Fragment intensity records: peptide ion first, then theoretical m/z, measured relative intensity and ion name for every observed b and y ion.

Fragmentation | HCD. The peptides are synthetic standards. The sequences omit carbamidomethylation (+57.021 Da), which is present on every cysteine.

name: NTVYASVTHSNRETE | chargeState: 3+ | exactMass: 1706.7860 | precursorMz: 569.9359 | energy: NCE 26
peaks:
148.060; 7% y1
216.098; 19% b2
315.166; 8% b3
436.696; 2% y7²⁺
478.230; 2% b4
487.220; 5% y8²⁺
536.755; 3% y9²⁺
580.271; 17% y10²⁺
615.789; 27% y11²⁺
697.321; 100% y12²⁺
735.327; 5% y6
746.855; 65% y13²⁺
797.379; 6% y14²⁺
872.386; 5% y7
973.433; 8% y8

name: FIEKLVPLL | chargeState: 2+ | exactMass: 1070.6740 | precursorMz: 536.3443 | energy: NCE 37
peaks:
132.102; 69% y1
245.186; 46% y2
261.160; 52% b2
342.239; 99% y3
390.202; 23% b3
441.307; 12% y4
518.297; 30% b4
631.381; 71% b5
730.450; 100% b6
811.529; 18% y7

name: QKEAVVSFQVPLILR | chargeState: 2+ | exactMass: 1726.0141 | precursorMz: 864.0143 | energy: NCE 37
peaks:
175.119; 23% y1
257.161; 7% b2
288.203; 12% y2
386.203; 14% b3
401.287; 5% y3
457.241; 5% b4
514.371; 2% y4
556.309; 4% b5
611.424; 37% y5
710.492; 14% y6
838.551; 18% y7
985.619; 28% y8
1072.651; 100% y9
1171.720; 99% y10
1270.788; 31% y11
1341.825; 34% y12
1470.868; 38% y13

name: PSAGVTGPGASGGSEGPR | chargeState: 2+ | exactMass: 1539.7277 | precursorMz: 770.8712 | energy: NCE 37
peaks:
175.119; 8% y1
185.092; 26% b2
256.129; 17% b3
272.172; 6% y2
313.151; 78% b4
329.193; 43% y3
412.219; 15% b5
458.236; 5% y4
486.231; 11% y11²⁺
513.267; 4% b6
570.288; 5% b7
602.289; 5% y6
659.311; 14% y7
746.343; 31% y8
817.380; 12% y9
874.401; 17% y10
971.454; 66% y11
1028.476; 86% y12
1129.523; 100% y13
1228.592; 9% y14
1285.613; 17% y15
1356.650; 11% y16
1443.682; 8% y17

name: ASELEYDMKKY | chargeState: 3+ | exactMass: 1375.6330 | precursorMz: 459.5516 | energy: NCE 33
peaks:
159.076; 35% b2
182.081; 100% y1
285.159; 8% y4²⁺
288.119; 5% b3
310.176; 45% y2
424.205; 17% y6²⁺
438.271; 14% y3
488.726; 11% y7²⁺
545.268; 28% y8²⁺
569.312; 22% y4
609.789; 10% y9²⁺
653.305; 7% y10²⁺
684.339; 28% y5
847.402; 47% y6
976.444; 37% y7
1089.529; 16% y8

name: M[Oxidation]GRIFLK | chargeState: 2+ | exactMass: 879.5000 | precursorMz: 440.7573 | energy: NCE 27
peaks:
147.113; 100% y1
205.064; 1% b2
237.628; 1% b4²⁺
260.197; 26% y2
311.163; 16% b5²⁺
361.165; 5% b3
367.240; 1% y6²⁺
367.705; 5% b6²⁺
407.265; 7% y3
474.249; 11% b4
520.349; 4% y4
621.318; 79% b5
676.450; 1% y5
733.472; 5% y6
734.402; 94% b6

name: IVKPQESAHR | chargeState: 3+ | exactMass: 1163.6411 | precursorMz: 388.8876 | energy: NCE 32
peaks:
175.119; 27% y1
312.178; 14% y2
348.208; 15% b6²⁺
412.704; 56% y7²⁺
470.247; 17% y4
476.752; 20% y8²⁺
599.290; 37% y5
727.348; 22% y6
824.401; 100% y7

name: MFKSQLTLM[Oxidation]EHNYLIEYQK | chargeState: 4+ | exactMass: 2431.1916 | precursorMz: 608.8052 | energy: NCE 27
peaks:
147.113; 11% y1
275.171; 4% y2
368.197; 6% b6²⁺
418.720; 4% b7²⁺
438.235; 9% y3
492.904; 3% b12³⁺
567.277; 25% y4
604.306; 28% y14³⁺
604.309; 28% y9²⁺
622.302; 8% b5
668.830; 4% y10²⁺
680.361; 29% y5
718.701; 24% y17³⁺
735.386; 8% b6
738.852; 9% b12²⁺
742.348; 23% y11²⁺
762.703; 5% b18³⁺
767.724; 100% y18³⁺
793.445; 9% y6
798.890; 44% y12²⁺
820.384; 19% b13²⁺
836.433; 4% b7
849.414; 39% y13²⁺
876.926; 9% b14²⁺
905.956; 12% y14²⁺
956.509; 3% y7
997.989; 3% b16²⁺
1013.501; 25% y16²⁺
1070.552; 5% y8

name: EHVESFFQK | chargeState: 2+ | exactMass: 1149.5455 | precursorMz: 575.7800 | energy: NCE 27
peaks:
147.113; 25% y1
267.109; 100% b2
275.171; 14% y2
285.158; 1% y4²⁺
365.164; 1% b6²⁺
366.177; 38% b3
422.240; 15% y3
438.698; 1% b7²⁺
495.220; 8% b4
511.259; 56% y8²⁺
569.308; 12% y4
582.252; 4% b5
656.340; 34% y5
729.320; 9% b6
785.383; 70% y6
876.389; 12% b7
884.451; 96% y7
1004.447; 7% b8
1021.510; 1% y8

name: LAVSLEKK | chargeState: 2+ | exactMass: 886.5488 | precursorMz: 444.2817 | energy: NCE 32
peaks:
147.113; 23% y1
185.128; 78% b2
275.208; 42% y2
284.197; 5% b3
352.221; 21% y6²⁺
371.229; 5% b4
387.740; 13% y7²⁺
404.250; 11% y3
517.334; 14% y4
604.366; 88% y5
703.435; 100% y6
774.472; 65% y7

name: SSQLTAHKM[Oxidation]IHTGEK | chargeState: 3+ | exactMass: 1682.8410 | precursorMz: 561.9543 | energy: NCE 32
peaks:
147.113; 11% y1
167.092; 2% y3²⁺
175.071; 24% b2
303.130; 12% b3
333.177; 8% y3
416.214; 9% b4
434.225; 18% y4
480.253; 9% y8²⁺
548.782; 28% y9²⁺
571.283; 11% y5
584.301; 30% y10²⁺
625.819; 12% b11²⁺
634.824; 88% y11²⁺
684.367; 7% y6
691.366; 100% y12²⁺
755.396; 40% y13²⁺
798.912; 14% y14²⁺
831.403; 12% y7
959.498; 9% y8
1096.557; 3% y9

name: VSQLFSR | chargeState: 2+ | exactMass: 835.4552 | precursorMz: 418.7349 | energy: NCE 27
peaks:
175.119; 8% y1
187.108; 23% b2
261.655; 1% y4²⁺
262.151; 18% y2
315.166; 7% b3
325.685; 5% y5²⁺
369.201; 5% y6²⁺
409.219; 56% y3
428.250; 2% b4
522.303; 81% y4
650.362; 70% y5
737.394; 100% y6

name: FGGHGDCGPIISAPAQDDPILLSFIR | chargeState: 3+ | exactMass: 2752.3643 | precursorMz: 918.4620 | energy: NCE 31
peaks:
175.119; 11% y1
288.203; 4% y2
394.643; 3% b8²⁺
399.178; 4% b4
435.271; 10% y3
443.169; 31% b9²⁺
456.199; 3% b5
479.808; 7% y8²⁺
499.711; 35% b10²⁺
522.303; 40% y4
556.253; 11% b11²⁺
571.226; 8% b6
599.769; 11% b12²⁺
635.288; 3% b13²⁺
635.388; 25% y5
658.864; 4% y11²⁺
683.814; 1% b14²⁺
694.383; 2% y12²⁺
719.333; 1% b15²⁺
731.257; 10% b7
742.909; 76% y13²⁺
748.472; 25% y6
778.428; 12% y14²⁺
783.362; 1% b16²⁺
788.278; 28% b8
861.556; 5% y7
885.331; 3% b9
958.608; 100% y8
998.415; 51% b10
1003.457; 1% b20²⁺
1073.635; 27% y9
1111.499; 25% b11
1188.662; 34% y10
1198.531; 13% b12
1269.568; 40% b13
1316.721; 19% y11
1387.758; 13% y12
1437.658; 3% b15
1484.811; 75% y13
1555.848; 5% y14
1642.880; 8% y15

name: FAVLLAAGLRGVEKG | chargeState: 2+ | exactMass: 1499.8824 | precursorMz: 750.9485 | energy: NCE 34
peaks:
204.134; 11% y2
219.113; 87% b2
318.181; 85% b3
333.177; 4% y3
431.265; 26% b4
443.759; 1% y9²⁺
479.277; 4% y10²⁺
489.267; 4% y5
535.819; 9% y11²⁺
544.349; 7% b5
592.362; 16% y12²⁺
615.386; 4% b6
641.896; 14% y13²⁺
645.368; 6% y6
677.414; 4% y14²⁺
686.424; 1% b7
758.452; 6% y7
815.473; 37% y8
886.510; 55% y9
957.548; 100% y10
1012.630; 2% b10
1070.632; 73% y11
1168.720; 4% b12
1183.716; 37% y12
1282.784; 8% y13
1297.763; 7% b13
1353.821; 1% y14